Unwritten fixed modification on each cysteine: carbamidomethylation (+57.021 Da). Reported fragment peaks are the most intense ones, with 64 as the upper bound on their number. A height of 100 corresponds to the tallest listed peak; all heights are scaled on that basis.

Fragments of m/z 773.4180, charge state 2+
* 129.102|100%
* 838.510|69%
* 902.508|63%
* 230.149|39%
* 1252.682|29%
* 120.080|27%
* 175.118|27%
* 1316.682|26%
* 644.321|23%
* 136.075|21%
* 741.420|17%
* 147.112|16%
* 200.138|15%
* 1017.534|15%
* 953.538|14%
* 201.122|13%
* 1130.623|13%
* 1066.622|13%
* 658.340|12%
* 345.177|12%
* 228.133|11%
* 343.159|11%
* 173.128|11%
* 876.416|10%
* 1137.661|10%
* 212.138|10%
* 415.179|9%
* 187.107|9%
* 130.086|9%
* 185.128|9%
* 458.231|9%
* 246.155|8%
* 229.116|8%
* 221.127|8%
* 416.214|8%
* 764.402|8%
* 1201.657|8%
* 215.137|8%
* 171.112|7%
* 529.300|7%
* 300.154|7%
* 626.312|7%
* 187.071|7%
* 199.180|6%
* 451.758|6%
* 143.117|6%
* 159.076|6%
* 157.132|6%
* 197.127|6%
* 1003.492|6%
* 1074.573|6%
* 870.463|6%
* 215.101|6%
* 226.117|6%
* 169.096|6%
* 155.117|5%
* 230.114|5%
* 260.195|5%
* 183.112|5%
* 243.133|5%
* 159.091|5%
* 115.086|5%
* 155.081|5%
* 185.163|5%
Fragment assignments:
- 175.118: y1 +R
- 246.155: y2 +A
- 902.508: y8
- 451.758: y8^2
- 1017.534: y9 +D
- 1130.623: y10 +L
- 1201.657: y11 +A
- 1316.682: y12 +N[Deamidated]
- 230.149: b2 +TK
- 345.177: b3 +N[Deamidated]
- 416.214: b4 +A
- 529.300: b5 +L
- 644.321: b6 +D
- 838.510: y8-64
- 953.538: y9-64
- 1066.622: y10-64
- 1137.661: y11-64
- 1252.682: y12-64
- 212.138: b2-18
- 626.312: b6-18
- 741.420: precursor-64^2
- 300.154: int(N[Deamidated]AL)
- 415.179: int(N[Deamidated]ALD)
Proposed sequence: TKN[Deamidated]ALDPM[Oxidation]SVLLAR [90%]; else TKN[Deamidated]ALDP[Oxidation]MSVLLAR [5%]
Modified residues: deamidation on N3 and oxidation on M8
Formula: C66H116N18O22S
Calculated monoisotopic mass: 1544.8232 Da
Explained intensity: 50%

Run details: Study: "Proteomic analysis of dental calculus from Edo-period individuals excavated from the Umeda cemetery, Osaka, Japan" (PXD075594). The sample was obtained from Homo sapiens. Sample conditions: material: dental calculus (archaeological). The proteins were cleaved with trypsin. Mass spectrometer: Q Exactive Plus. Fragmentation method: HCD.